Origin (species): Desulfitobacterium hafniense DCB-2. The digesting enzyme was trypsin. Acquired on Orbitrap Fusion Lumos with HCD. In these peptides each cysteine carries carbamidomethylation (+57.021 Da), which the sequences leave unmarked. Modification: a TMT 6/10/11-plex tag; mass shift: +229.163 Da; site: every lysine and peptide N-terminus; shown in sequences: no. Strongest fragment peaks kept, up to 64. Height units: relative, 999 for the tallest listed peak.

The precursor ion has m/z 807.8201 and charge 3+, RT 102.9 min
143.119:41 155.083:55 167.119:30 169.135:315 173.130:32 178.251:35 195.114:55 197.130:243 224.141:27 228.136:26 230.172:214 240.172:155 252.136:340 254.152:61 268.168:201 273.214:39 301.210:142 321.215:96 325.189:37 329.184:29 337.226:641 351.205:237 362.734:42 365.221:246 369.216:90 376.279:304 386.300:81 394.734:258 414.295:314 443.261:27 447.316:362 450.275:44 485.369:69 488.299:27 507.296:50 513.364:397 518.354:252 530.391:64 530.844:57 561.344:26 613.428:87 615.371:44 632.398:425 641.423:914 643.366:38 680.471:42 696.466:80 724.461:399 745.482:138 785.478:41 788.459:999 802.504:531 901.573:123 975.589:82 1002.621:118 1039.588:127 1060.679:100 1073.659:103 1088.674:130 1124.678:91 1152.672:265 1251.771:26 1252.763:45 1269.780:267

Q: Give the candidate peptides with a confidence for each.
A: {"AIVQM[Oxidation]PPGIPVATVGINAAK": "99%"}

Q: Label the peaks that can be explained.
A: 788.459 -> b5; 641.423 -> b4; 802.504 -> y6; 632.398 -> y4; 724.461 -> b5-CH4SO; 513.364 -> b3; 447.316 -> y2; 252.136 -> int(PPG); 169.135 -> int(PV-CO); 414.295 -> b2; 376.279 -> y1; 1269.780 -> y11; 1152.672 -> b9; 518.354 -> y3; 365.221 -> int(PPGI); 197.130 -> int(PV); 230.172 -> whole tag; 268.168 -> int(PGI); 301.210 -> b1; 745.482 -> y5; 1088.674 -> b9-CH4SO; 1039.588 -> b8; 901.573 -> y7; 1002.621 -> y8; 1073.659 -> y9; 1124.678 -> a9; 369.216 -> int(PVAT); 613.428 -> a4; 975.589 -> b8-CH4SO; 386.300 -> a2; 485.369 -> a3; 155.083 -> int(PG); 195.114 -> int(PP); 1252.763 -> y11-NH3; 615.371 -> y4-NH3; 785.478 -> y6-NH3; 273.214 -> a1; 167.119 -> int(PP-CO); 329.184 -> int(ATVG); 561.344 -> int(PPGIPV); 1251.771 -> y11-H2O; 228.136 -> int(VQ)